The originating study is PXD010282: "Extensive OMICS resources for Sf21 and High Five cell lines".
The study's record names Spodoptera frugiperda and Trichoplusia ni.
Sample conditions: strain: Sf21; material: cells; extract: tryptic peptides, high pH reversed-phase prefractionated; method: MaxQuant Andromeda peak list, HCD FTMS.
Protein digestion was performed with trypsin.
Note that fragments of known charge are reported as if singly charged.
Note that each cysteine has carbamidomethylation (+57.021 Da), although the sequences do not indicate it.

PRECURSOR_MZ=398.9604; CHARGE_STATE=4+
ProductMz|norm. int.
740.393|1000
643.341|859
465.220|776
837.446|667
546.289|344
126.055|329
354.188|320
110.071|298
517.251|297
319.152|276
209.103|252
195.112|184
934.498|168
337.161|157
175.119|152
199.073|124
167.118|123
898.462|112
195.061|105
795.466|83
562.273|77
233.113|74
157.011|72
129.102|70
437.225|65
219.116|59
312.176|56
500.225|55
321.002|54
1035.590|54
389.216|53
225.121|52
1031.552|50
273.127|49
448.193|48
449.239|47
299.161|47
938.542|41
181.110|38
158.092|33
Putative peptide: HAQQPPPPPPPHHR [0.99]
Backbone bonds with an ion: 12 of 13; Precursor neutral mass: 1591.812 Da; Order not fixed by the main ion series: H1-A2
Peak labels: 110.071 -> immonium H, 158.092 -> y1-NH3, 167.118 -> int. PP-CO, 175.119 -> y1, 181.110 -> a2, 195.112 -> int. PP, 209.103 -> b2, 225.121 -> y3++, 233.113 -> b4++, 273.127 -> b5-NH3++, 312.176 -> y2, 319.152 -> b3-H2O, 337.161 -> b3, 389.216 -> int. PPPP, 437.225 -> a4, 448.193 -> b4-NH3, 449.239 -> y3, 465.220 -> b4, 546.289 -> y4, 562.273 -> b5, 643.341 -> y5, 740.393 -> y6, 837.446 -> y7, 934.498 -> y8, 1031.552 -> y9